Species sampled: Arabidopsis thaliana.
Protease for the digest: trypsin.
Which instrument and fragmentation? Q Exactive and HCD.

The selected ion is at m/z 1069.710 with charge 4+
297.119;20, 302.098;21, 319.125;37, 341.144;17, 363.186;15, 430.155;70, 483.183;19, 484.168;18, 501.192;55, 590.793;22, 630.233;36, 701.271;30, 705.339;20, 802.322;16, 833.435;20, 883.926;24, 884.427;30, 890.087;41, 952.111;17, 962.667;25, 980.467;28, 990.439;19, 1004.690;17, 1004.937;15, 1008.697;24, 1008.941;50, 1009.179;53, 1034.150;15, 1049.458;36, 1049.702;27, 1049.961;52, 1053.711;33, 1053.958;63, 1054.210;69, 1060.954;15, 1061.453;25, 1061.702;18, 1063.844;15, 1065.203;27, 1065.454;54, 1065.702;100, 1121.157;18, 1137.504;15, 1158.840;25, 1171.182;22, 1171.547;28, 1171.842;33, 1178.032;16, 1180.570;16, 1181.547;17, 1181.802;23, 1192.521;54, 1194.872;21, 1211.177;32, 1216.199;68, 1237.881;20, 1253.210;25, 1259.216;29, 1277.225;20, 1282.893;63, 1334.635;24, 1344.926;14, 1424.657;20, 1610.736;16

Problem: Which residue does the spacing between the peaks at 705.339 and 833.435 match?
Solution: Observed difference: 128.096. Matching residue: lysine (K). Residue mass: 128.095.

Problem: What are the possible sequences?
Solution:
1. DEGQAEATNM(ox)DEDADGKKEQTDDGVSVEDTVM(ox)KENVESK (99%)

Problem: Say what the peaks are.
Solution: parent-NH3^4 iso1 at 1065.702, b4 at 430.155, parent-CH4SO^4 iso2 at 1054.210, y33^3 at 1216.199, y35^3 at 1282.893, parent-CH4SO^4 iso1 at 1053.958, b5 at 501.192, y32^3 at 1192.521, parent-NH3^4 at 1065.454, y19^2 iso1 at 1049.961, y24^3 at 890.087, b6 at 630.233, y19^2 at 1049.458, parent-CH4SO^4 at 1053.711, y16^2 iso1 at 884.427, b7 at 701.271, y34^3 at 1259.216, y8 at 980.467, parent-H2O^4 at 1065.203, y31^3 at 1158.840, y16^2 at 883.926, y24^2 at 1334.635, y10^2 at 590.793, b3 at 302.098, y6 at 705.339, y12 at 1424.657, y7 at 833.435, y27^3 at 990.439, b5-H2O at 483.183, b5-NH3 at 484.168, y26^3 at 952.111, y10 at 1180.570, y21^2 at 1178.032, b8 at 802.322, y14 at 1610.736, y3 at 363.186

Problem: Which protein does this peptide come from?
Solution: DEK domain-containing chromatin-associated protein 3 (DEK3, Q9SUA1), residues 95 to 133 (not unique: other genes encoding it, 4).

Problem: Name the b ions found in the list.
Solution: b3, b4, b5, b6, b7 and b8.

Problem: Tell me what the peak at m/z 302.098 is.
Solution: Ion: b3. m/z: 302.098. Corresponds to the first 3 residues (DEG), charge 1+.